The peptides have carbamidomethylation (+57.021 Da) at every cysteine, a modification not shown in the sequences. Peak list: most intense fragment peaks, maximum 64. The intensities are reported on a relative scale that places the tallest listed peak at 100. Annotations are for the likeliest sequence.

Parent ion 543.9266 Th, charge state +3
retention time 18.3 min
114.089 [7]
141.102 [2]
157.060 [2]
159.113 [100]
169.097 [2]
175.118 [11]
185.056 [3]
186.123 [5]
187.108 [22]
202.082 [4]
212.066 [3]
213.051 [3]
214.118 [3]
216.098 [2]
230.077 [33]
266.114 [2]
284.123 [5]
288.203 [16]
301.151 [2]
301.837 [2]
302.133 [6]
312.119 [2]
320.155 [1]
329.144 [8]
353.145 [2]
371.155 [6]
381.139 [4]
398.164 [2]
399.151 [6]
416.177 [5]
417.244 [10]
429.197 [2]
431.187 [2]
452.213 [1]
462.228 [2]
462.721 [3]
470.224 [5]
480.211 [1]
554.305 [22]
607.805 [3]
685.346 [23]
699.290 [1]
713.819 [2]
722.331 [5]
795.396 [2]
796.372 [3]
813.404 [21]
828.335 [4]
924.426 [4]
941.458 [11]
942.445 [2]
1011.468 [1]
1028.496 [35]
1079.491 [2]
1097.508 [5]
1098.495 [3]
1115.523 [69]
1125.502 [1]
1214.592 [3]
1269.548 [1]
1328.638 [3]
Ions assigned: a2 (159.113) | y9 (1115.523) | y8 (1028.496) | int. DN (230.077) | y5 (685.346) | y4 (554.305) | b2 (187.108) | y6 (813.404) | y2 (288.203) | y7 (941.458) | y1 (175.118) | y3 (417.244) | int. VDN (329.144) | b3 (302.133) | b4-17 (399.151) | b3-18 (284.123) | b4 (416.177) | int. NV-28 (186.123) | y12^2 (722.331) | y9-18 (1097.508) | y7-17 (924.426) | int. DN-28 (202.082) | y7-17^2 (462.721) | y10^2 (607.805) | y9-17 (1098.495) | y11 (1328.638) | y10 (1214.592) | y6-17 (796.372) | int. NV (214.118) | int. NVS (301.151) | y12-17^2 (713.819) | b4-18 (398.164) | y7-18^2 (462.228) | int. SSQQ (431.187) | int. SQ (216.098) | b2-18 (169.097) | y6-18 (795.396) | y8-17 (1011.468)
Proposed sequence: SVDNVSSQQMHEIR
Confidence in the match: confident, 99%
Modified residues: none
Chemical formula: C65H108N22O25S
Calculated mass: 1628.7577 Da
Precursor mass error: +0.2 ppm
Cleavages seen: 12 of 13
Protein: 60S acidic ribosomal protein P0 (SMACR_00356, A0A8S8ZQ76)
Residues: 29-42
Termini: one end was not made by the enzyme
Residues the ladder does not order: S1-V2

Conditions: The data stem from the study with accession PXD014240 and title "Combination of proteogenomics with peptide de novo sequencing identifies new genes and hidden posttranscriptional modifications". Sample source (organism): Sordaria macrospora. Recorded for this sample: strain: R19027 (wild type); genotype: wild type; genome: PRJNA391581; material: mycelium; time: 7 days; medium: BMM liquid medium; method: trypsin digestion, pH 8. Proteins were digested with trypsin.